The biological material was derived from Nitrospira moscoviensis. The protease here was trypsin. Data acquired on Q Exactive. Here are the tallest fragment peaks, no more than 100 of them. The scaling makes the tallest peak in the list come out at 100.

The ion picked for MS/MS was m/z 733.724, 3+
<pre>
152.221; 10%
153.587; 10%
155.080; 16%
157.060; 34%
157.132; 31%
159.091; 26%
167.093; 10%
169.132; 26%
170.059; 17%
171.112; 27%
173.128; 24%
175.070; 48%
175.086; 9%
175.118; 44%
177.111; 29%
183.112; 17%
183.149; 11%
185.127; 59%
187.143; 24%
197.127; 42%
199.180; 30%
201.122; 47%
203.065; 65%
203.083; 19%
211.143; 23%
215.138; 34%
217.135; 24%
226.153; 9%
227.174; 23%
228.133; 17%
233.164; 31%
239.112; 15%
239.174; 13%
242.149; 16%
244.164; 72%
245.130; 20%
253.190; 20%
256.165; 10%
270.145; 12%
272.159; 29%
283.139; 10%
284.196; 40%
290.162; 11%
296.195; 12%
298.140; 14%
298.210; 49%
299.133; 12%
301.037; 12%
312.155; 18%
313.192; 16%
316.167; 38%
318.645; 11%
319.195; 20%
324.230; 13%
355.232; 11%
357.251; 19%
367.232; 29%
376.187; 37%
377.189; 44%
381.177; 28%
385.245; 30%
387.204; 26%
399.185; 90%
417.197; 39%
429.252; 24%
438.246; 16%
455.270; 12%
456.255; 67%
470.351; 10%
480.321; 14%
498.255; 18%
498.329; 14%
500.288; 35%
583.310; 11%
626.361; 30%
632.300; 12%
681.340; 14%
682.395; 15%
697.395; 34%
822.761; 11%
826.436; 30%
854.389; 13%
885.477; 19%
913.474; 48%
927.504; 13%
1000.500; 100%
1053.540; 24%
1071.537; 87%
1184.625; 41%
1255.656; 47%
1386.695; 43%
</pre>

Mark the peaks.
319.195 = y3; 456.255 = y4; 626.361 = y6; 697.395 = y7; 826.436 = y8; 913.474 = y9; 1000.500 = y10; 1071.537 = y11; 1184.625 = y12; 1255.656 = y13; 1386.695 = y14; 203.065 = b2; 417.197 = b4; 201.122 = y2-NH3; 438.246 = y4-H2O; 298.140 = b3-H2O; 399.185 = b4-H2O; 498.255 = b5-H2O; 175.070 = a2; 242.149 = internal AGL; 256.165 = internal ALA; 272.159 = internal TVA; 284.196 = internal VAL; 298.210 = internal ALI; 316.167 = internal IMA; 385.245 = internal LTVA; 387.204 = internal MALA; 429.252 = internal ALIM

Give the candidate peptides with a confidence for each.
SDLTVALIMALASSEAGLHTAK
ID confidence: 99%
Next best: none found